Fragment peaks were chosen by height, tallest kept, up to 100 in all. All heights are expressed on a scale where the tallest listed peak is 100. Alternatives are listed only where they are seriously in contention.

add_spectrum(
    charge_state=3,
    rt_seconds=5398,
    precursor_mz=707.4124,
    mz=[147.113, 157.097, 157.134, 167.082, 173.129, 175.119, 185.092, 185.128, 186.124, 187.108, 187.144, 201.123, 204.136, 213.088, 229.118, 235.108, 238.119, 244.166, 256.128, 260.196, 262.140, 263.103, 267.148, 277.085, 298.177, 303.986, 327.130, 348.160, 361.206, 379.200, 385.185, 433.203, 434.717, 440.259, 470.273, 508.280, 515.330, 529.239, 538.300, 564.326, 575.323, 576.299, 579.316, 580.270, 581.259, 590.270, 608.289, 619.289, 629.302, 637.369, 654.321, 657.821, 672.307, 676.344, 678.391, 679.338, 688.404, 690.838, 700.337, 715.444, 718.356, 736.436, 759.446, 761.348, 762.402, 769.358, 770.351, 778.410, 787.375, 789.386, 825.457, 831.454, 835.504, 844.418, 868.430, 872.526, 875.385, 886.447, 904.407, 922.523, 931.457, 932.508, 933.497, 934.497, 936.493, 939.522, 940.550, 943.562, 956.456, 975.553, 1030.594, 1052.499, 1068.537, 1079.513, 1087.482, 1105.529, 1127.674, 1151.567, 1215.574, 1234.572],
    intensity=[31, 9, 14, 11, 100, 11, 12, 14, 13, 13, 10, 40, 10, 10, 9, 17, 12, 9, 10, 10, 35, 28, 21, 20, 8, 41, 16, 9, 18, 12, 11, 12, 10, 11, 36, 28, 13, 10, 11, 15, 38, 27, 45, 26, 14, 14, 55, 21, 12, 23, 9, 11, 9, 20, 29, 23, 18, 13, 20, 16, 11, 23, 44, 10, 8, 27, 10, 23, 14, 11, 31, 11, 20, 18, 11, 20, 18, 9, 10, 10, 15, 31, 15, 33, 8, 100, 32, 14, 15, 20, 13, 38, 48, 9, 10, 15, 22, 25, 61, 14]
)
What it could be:
- TVTHVVVVSAPSALALPVTMK (near certain)
Formula: C96H166N24O27S
Precursor mass error: +3.7 ppm
Explained intensity: 24%
Cleavages seen: 15 of 20
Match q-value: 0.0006
From protein: E74 like ETS transcription factor 2 (ELF2, A0ABI0NTZ4)
Residues: 565-585
Order taken from the database: T1-V2, T3-V5, P17-V18, T19-M20
Fragment matches:
147.113	y_1
173.129	a_2
201.123	b_2
238.119	SAP-H2O internal
256.128	SAP internal
298.177	PVT internal
379.200	y_3
538.300	b_5
564.326	y_11^2
575.323	y_5
637.369	b_6
688.404	y_6
736.436	b_7
759.446	y_7
835.504	b_8
872.526	y_8
922.523	b_9
943.562	y_9
975.553	b_10-H2O
1030.594	y_10
Probable co-eluting peptide: HTFSGVASVESSSGEAFHVGK, charge 3, m/z 707.34; its peaks: y_2 204.136, y_4 440.259, b_6 629.302, b_7 700.337, b_8 787.375, b_9 886.447, y_9 931.457, y_11 1105.529, y_12 1234.572

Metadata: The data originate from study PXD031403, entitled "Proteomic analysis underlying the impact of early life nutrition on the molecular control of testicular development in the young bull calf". Sample from Bos taurus. The proteins had been digested by trypsin. Instrument: Q Exactive (fragmentation by HCD).